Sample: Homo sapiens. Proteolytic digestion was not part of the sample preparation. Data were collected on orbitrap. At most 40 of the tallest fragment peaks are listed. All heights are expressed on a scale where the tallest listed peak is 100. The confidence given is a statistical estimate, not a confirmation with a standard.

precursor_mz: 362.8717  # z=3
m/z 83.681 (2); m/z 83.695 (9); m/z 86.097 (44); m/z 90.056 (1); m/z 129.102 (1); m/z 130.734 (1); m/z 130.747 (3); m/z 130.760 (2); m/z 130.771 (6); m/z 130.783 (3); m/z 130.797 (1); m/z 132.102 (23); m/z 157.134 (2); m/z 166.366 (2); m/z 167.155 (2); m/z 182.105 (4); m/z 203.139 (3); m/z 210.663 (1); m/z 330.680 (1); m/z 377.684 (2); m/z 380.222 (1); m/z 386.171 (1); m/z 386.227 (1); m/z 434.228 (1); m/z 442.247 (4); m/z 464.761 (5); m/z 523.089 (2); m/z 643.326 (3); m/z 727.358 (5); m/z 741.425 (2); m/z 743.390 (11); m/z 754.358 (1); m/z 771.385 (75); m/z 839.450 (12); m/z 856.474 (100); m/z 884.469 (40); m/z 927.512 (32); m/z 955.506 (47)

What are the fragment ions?
86.10 is L/I immonium | 132.10 is y1 | 203.14 is y2 | 377.68 is b6-NH3 2+ | 434.23 is b7-NH3 2+ | 643.33 is b5 | 743.39 is a6 | 754.36 is b6-NH3 | 771.39 is b6 | 856.47 is a7 | 884.47 is b7 | 927.51 is a8 | 955.51 is b8

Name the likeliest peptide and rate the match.
NRDRTQIAL
Probability correct: 0.99
Also possible: none

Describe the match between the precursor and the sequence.
A theoretical m/z of 362.8720 puts the error at -0.8 ppm.